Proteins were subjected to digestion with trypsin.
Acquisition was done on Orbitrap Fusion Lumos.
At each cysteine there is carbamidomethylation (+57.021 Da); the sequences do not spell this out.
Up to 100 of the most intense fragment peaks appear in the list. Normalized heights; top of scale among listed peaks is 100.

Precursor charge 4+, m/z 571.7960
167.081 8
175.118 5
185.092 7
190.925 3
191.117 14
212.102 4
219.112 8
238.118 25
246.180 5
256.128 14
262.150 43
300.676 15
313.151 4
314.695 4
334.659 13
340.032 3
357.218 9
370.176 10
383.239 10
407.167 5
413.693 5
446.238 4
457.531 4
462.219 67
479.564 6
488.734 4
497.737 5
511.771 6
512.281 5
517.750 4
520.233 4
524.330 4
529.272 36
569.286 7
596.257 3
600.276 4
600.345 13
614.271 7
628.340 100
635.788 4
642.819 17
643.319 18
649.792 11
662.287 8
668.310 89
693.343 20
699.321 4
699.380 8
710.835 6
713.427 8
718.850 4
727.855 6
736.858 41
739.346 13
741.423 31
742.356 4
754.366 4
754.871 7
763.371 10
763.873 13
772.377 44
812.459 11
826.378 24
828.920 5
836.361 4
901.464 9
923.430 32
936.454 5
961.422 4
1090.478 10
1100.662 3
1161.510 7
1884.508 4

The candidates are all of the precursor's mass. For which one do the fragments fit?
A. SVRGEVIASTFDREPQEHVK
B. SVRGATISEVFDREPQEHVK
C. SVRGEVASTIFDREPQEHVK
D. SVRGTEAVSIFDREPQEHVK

A. Matching the b and y ions to the spectrum gives 14 for A, 7 for B, 10 for C and 6 for D.

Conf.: 99%
Peak identities: 246.180 is y2, 383.239 is y3, 512.281 is y4, 511.771 is y8(2+), 569.286 is y9(2+), 642.819 is y10(2+), 693.343 is y11(2+), 736.858 is y12(2+), 772.377 is y13(2+), 828.920 is y14(2+), 529.272 is b5, 628.340 is b6, 741.423 is b7, 812.459 is b8, 727.855 is y12-H2O(2+), 763.371 is y13-H2O(2+), 600.345 is a6, 713.427 is a7, 643.319 is y10(2+) M+1, 763.873 is y13-H2O(2+) M+1